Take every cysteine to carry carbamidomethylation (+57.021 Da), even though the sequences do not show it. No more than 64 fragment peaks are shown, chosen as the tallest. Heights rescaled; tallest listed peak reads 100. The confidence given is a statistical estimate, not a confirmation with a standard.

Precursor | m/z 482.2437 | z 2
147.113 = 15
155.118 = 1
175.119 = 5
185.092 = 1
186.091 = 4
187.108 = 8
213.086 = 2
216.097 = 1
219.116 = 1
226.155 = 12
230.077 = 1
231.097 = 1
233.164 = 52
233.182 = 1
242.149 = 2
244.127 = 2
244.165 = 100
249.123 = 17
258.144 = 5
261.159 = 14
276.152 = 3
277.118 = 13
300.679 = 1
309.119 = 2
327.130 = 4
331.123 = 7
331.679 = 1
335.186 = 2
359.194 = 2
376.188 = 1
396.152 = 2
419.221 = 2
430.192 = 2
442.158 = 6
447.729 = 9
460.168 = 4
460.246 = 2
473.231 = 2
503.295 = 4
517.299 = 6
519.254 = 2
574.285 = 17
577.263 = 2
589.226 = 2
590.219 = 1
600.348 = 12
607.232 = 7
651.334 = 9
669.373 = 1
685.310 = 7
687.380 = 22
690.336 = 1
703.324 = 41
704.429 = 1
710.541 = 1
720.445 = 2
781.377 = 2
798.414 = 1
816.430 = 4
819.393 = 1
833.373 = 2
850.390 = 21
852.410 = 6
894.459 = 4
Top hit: LFETNDPK (99%)
Mods: none
Chemical formula: C43H66N10O15
Calculated mass: 962.4709 Da
Mass error: +2.0 ppm
Matched intensity: 68%
Bond coverage: 7 of 7
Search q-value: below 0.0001
Annotated peaks: y1 +K (147.113); y2 +P (244.165); y3 +D (359.194); y4 +N (473.231); y5 +T (574.285); y6 +E (703.324); y7 +F (850.390); b2 +LF (261.159); y2-H2O (226.155); y6-H2O (685.310); y7-NH3 (833.373); a2 (233.164); internal DP-CO (185.092); internal DP (213.086); internal TN (216.097); internal ND (230.077); internal ET (231.097); internal FE-CO (249.123); internal FE (277.118); internal NDP (327.130); internal TND (331.123); internal ETND (460.168)

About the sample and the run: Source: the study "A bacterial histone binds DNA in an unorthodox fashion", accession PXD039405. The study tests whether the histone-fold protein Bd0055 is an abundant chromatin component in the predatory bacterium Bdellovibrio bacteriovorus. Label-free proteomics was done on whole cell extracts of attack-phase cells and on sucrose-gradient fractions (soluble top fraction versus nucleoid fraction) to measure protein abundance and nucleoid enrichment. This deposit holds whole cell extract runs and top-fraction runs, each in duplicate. Sample conditions: organism: Bdellovibrio bacteriovorus; material: cells; extract: whole cell extract; method: Q Exactive, HCD, 120 min gradient. Digest: trypsin. Dissociation method: HCD.